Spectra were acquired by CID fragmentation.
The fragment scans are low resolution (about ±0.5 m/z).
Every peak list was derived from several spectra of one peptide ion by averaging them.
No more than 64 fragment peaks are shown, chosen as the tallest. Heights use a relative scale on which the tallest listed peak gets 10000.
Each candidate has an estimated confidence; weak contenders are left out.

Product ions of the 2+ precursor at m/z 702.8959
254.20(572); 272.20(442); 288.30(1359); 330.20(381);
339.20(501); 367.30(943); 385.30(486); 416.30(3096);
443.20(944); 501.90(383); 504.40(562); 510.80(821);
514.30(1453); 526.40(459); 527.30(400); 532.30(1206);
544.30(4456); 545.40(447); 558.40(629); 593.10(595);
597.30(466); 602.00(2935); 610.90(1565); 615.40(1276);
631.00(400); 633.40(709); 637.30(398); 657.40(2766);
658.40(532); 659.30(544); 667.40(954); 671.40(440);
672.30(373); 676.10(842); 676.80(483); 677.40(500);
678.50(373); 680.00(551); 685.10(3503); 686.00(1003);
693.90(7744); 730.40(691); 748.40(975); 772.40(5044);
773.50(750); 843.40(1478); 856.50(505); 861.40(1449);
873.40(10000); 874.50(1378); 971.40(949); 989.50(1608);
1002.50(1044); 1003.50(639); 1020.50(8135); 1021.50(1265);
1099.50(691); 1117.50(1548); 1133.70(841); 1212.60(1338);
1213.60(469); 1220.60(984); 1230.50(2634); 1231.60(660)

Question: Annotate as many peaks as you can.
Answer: 288.30 y2 +LR; 416.30 y3 +Q; 544.30 y4 +Q; 657.40 y5 +L; 772.40 y6 +D; 873.40 y7 +T; 1020.50 y8 +F; 510.80 y8^2; 1133.70 y9 +L; 1220.60 y10 +S; 610.90 y10^2; 272.20 b3 +LAS; 385.30 b4 +L; 532.30 b5 +F; 633.40 b6 +T; 748.40 b7 +D; 861.40 b8 +L; 989.50 b9 +Q; 1117.50 b10 +Q; 1230.50 b11 +L; 856.50 y7-NH3; 1002.50 y8-H2O; 602.00 y10-H2O^2; 254.20 b3-H2O; 367.30 b4-H2O; 514.30 b5-H2O; 615.40 b6-H2O; 730.40 b7-H2O; 843.40 b8-H2O; 971.40 b9-H2O; 1099.50 b10-H2O; 1212.60 b11-H2O; 504.40 a5; 693.90 prec-H2O^2; 545.40 y4 13C; 658.40 y5 13C; 773.50 y6 13C; 874.50 y7 13C; 1021.50 y8 13C; 1231.60 b11 13C

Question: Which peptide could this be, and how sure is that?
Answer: LASLFTDLQQLR, probability 99%